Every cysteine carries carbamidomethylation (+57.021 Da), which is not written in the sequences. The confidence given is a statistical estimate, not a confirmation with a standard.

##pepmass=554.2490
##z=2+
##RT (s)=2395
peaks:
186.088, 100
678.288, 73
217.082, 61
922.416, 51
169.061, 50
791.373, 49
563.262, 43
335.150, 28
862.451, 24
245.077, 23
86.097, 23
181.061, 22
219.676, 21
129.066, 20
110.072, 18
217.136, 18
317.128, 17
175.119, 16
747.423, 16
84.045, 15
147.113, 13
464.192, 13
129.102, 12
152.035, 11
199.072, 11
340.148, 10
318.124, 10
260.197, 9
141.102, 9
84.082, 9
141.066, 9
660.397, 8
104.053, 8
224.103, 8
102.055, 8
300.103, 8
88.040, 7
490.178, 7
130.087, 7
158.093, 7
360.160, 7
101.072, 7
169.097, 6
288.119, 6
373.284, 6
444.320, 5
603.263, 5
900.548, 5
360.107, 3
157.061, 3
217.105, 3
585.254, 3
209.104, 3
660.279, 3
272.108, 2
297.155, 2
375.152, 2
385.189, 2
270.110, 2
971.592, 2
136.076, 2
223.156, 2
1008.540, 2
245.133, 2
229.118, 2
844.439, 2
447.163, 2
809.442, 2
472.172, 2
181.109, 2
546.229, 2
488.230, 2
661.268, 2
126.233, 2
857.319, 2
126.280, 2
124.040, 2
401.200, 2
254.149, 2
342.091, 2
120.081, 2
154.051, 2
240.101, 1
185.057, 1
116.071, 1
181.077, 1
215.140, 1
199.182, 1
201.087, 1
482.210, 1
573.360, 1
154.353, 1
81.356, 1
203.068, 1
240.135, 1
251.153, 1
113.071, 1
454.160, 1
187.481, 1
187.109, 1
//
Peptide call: GQMLDVECR - 0.99
Modified residues: only the fixed ones
Molecular formula: C43H74N14O16S2
Calculated monoisotopic mass: 1106.4849 Da
Bonds covered: 7 of 8
Species: Drosophila melanogaster
Neutral mass: 1106.483 Da
Residues whose order the peaks leave open: G1-Q2
Interpreted peaks: 186.088 b2, 678.288 y5, 922.416 y7, 169.061 b2-NH3, 791.373 y6, 563.262 y4, 335.150 y2, 86.097 immonium L/I, 217.136 int. ML-CO, 317.128 b3, 175.119 y1, 84.045 immonium E-H2O, 464.192 y3, 318.124 y2-NH3, 104.053 immonium M, 102.055 immonium E, 300.103 b3-NH3, 88.040 immonium D, 158.093 a2, 360.160 int. MLD, 101.072 immonium Q, 660.279 y5-H2O, 245.133 int. ML, 229.118 int. LD, 447.163 y3-NH3, 546.229 y4-NH3, 661.268 y5-NH3

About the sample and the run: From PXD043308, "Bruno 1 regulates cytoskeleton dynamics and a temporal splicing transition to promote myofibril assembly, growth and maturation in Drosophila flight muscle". The specimen is from Drosophila melanogaster. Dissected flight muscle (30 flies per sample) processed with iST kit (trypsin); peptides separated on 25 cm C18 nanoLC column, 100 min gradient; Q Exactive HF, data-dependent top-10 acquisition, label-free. Recorded for this sample: material: flight muscle. The sample was digested using trypsin. The mass spectrometer used was Q Exactive HF, with HCD as the fragmentation method.